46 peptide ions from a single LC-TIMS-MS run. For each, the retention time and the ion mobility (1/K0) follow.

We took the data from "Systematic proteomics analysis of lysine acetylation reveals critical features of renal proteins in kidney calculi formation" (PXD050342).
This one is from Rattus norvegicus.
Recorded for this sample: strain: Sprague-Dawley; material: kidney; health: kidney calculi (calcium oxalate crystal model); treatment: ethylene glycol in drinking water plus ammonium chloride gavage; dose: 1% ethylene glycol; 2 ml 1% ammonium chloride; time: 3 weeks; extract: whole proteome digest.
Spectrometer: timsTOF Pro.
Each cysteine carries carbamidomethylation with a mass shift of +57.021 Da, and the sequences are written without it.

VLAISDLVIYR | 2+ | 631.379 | 77.4 min | 0.974
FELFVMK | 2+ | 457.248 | 67.8 min | 0.814
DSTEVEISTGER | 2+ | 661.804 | 21.1 min | 0.947
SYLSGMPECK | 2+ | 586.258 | 29.2 min | 0.925
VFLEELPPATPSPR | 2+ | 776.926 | 59.1 min | 1.061
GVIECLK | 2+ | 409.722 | 25.0 min | 0.784
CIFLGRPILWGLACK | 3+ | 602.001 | 78.5 min | 0.899
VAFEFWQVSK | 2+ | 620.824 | 70.1 min | 0.919
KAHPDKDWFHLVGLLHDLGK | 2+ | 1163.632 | 68.9 min | 1.328
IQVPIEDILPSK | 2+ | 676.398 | 72.7 min | 0.978
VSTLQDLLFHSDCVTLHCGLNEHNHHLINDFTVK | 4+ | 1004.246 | 69.3 min | 1.157
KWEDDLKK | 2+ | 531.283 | 11.1 min | 0.892
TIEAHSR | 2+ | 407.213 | 6.2 min | 0.796
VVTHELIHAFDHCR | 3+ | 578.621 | 29.9 min | 0.872
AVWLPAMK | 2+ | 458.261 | 54.7 min | 0.839
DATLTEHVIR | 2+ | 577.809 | 24.4 min | 0.939
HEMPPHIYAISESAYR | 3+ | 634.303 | 36.2 min | 0.922
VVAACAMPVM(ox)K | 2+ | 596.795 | 23.9 min | 0.927
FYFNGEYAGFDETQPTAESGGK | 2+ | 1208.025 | 61.0 min | 1.266
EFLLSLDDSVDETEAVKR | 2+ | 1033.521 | 65.3 min | 1.257
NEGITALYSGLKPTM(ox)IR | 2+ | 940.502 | 56.9 min | 1.260
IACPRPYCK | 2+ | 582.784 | 10.4 min | 0.946
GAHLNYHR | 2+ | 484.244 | 6.7 min | 0.833
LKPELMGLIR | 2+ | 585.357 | 54.0 min | 0.942
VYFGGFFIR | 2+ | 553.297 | 77.7 min | 0.910
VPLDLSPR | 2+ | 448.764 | 35.6 min | 0.850
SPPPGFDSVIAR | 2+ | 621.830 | 44.6 min | 0.968
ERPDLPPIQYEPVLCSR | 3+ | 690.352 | 59.3 min | 0.888
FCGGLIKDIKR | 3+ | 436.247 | 26.5 min | 0.784
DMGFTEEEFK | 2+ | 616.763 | 46.2 min | 0.939
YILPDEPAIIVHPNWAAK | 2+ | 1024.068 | 72.7 min | 1.219
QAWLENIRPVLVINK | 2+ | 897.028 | 72.3 min | 1.184
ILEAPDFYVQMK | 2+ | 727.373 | 67.2 min | 1.026
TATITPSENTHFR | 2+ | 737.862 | 19.4 min | 1.032
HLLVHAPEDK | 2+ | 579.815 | 12.2 min | 0.956
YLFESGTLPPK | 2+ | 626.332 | 42.0 min | 0.931
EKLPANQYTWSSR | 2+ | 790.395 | 27.1 min | 1.054
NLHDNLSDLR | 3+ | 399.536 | 23.8 min | 0.762
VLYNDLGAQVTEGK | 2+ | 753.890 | 41.9 min | 1.037
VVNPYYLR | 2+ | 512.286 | 35.8 min | 0.891
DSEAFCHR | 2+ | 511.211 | 8.3 min | 0.860
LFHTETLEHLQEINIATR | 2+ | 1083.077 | 56.8 min | 1.292
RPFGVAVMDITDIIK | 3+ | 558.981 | 78.9 min | 0.813
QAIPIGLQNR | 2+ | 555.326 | 37.5 min | 0.897
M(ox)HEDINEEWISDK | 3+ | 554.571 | 32.2 min | 0.798
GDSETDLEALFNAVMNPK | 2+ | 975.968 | 83.5 min | 1.181